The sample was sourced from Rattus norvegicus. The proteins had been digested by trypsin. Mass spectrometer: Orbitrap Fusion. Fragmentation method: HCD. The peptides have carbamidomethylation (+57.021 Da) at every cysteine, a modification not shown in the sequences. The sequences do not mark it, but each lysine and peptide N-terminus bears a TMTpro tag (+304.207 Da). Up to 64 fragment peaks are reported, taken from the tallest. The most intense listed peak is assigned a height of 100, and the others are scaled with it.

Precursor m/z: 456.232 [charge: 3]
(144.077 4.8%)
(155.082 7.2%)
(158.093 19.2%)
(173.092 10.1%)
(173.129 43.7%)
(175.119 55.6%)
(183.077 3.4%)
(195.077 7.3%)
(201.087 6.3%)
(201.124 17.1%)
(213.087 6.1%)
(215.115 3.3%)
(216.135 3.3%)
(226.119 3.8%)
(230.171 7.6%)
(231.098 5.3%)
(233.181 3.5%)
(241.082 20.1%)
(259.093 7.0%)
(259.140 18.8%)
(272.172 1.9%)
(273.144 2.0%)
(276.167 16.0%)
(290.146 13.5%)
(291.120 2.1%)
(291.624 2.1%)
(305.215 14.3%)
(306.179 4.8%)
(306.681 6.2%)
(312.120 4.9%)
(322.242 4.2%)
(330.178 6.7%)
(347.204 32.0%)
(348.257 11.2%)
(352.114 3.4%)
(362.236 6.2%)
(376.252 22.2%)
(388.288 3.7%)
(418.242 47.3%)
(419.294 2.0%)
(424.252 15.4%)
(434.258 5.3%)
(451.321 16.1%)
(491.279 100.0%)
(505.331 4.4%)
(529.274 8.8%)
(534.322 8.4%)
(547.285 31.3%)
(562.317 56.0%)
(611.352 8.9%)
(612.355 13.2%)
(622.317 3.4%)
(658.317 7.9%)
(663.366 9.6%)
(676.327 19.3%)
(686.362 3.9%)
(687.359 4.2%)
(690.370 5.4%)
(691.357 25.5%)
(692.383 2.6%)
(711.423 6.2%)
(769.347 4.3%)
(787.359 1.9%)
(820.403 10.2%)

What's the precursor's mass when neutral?
(m/z − 1.00728) × 3 = 1365.674 Da.

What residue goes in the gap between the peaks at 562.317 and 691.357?
Taking the difference yields 129.040, in agreement with glutamate (E), residue mass 129.043.

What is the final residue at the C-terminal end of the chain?
R (arginine).

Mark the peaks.
175.119 → y1 +R
276.167 → y2 +T
347.204 → y3 +A
418.242 → y4 +A
547.285 → y5 +E
676.327 → y6 +E
376.252 → b1 +A
491.279 → b2 +D
562.317 → b3 +A
691.357 → b4 +E
820.403 → b5 +E
158.093 → y1-NH3
259.140 → y2-NH3
330.178 → y3-NH3
529.274 → y5-H2O
658.317 → y6-H2O
787.359 → y7-H2O
348.257 → a1
534.322 → a3
663.366 → a4
155.082 → int. AT-H2O
173.092 → int. AT
183.077 → int. AE-H2O
201.087 → int. AE
231.098 → int. EE-CO
241.082 → int. EE-H2O
259.093 → int. EE
305.215 → tag ion

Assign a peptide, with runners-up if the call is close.
ADAEEEAATR
Reliability: very high
Lower-ranked matches: none